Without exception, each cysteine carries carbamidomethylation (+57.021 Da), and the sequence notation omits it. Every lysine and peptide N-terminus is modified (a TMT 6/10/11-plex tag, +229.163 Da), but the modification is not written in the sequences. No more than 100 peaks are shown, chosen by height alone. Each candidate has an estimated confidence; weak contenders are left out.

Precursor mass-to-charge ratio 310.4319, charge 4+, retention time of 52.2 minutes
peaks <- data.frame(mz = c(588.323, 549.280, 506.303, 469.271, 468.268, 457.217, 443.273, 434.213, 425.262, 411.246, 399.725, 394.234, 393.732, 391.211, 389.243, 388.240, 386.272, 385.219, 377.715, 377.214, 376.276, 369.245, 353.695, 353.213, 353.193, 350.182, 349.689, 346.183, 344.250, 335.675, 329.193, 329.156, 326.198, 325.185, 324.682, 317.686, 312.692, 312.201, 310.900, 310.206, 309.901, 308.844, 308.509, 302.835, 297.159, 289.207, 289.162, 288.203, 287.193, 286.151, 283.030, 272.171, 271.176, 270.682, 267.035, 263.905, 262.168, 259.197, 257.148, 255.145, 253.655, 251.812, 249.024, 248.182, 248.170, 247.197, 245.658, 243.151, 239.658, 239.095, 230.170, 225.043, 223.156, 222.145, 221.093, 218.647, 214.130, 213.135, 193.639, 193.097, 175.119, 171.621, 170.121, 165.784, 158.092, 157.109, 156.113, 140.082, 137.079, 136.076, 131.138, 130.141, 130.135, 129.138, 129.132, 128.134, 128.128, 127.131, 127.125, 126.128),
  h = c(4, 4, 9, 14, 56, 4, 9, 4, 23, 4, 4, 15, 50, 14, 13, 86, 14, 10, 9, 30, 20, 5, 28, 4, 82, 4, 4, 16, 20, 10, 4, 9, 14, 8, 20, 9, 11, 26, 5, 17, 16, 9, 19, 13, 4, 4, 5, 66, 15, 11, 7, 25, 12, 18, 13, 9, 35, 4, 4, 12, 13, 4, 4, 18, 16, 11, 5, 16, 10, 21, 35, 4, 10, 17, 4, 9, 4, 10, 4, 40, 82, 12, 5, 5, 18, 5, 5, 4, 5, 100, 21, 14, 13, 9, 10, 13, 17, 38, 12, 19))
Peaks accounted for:
136.076	imm Y
175.119	y1
288.203	y2
127.131	tag reporter
230.170	whole tag
262.168	b2^2
425.262	y3
131.138	tag reporter
126.128	tag reporter
158.092	y1-NH3
128.128	tag reporter
386.272	b1
130.141	tag reporter
326.198	b3^2
128.134	tag reporter
253.655	b2-NH3^2
130.135	tag reporter
271.176	y2-NH3
127.125	tag reporter
286.151	y4-NH3^2
213.135	y3^2
129.132	tag reporter
506.303	b2-NH3
129.138	tag reporter
317.686	b3-NH3^2
137.079	imm Y+i
157.109	y1-H2O
350.182	y5-NH3^2
193.639	b1^2
588.323	y4
289.207	y2+i
Top candidate: RHQYHIR
Probability correct: 0.99
Modified residues: only the fixed ones
Molecular formula: C52[13C]4H88N19[15N]O12
Monoisotopic mass: 1237.6995 Da
Cleavages seen: 6 of 6
From protein: Glutamine synthetase (GLUL, P15104)
Residues: 280-286
Protein's organism: Homo sapiens
Order not fixed by the main ion series: none

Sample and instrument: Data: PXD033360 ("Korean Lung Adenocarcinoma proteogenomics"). Species of origin: Homo sapiens. Peptides were produced with trypsin as the protease. Run on Q Exactive, fragmented with HCD.